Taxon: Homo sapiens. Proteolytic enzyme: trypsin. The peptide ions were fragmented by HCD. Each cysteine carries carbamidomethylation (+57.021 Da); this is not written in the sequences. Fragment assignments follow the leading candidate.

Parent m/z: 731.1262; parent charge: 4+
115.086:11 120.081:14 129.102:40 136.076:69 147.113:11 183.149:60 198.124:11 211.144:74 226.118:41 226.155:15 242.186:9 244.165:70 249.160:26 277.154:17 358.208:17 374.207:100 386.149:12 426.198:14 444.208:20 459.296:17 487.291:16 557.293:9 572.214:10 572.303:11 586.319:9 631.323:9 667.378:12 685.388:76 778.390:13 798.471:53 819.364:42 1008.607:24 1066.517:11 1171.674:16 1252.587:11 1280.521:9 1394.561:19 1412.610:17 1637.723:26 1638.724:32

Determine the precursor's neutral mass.
The value is 2920.476 Da, the product of (m/z − 1.00728) and 4.

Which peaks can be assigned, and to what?
| m/z | ion |
|---|---|
| 120.081 | Imm-F |
| 129.102 | y1-H2O |
| 136.076 | Imm-Y |
| 147.113 | y1 |
| 183.149 | int IP-CO |
| 198.124 | int PQ-CO |
| 211.144 | int IP |
| 226.118 | int PQ |
| 226.155 | y2-H2O |
| 242.186 | b2 |
| 244.165 | y2 |
| 249.160 | int LY-CO |
| 277.154 | int LY |
| 358.208 | y3 |
| 374.207 | int PLY |
| 386.149 | int PQC |
| 487.291 | int IPLY |
| 572.214 | int PQCGE |
| 586.319 | b6 |
| 631.323 | y5 |
| 667.378 | b7-H2O |
| 685.388 | b7 |
| 778.390 | y6 |
| 798.471 | b8 |
| 819.364 | y13^2+ |
| 1008.607 | b10 |
| 1066.517 | y8 |
| 1171.674 | b11 |
| 1252.587 | y10 |
| 1412.610 | y11 |
| 1637.723 | y13 |
| 1638.724 | y13 isotope |

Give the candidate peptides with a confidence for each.
1. LKAGDTVIPLYIPQCGECKFCLNPK: 99%

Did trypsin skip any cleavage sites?
Cleavage was missed after K2 and K19, for a total of 2.

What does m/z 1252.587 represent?
The signal at m/z 1252.587 corresponds to y10, namely the last 10 residues (GECKFCLNPK), charge 1+.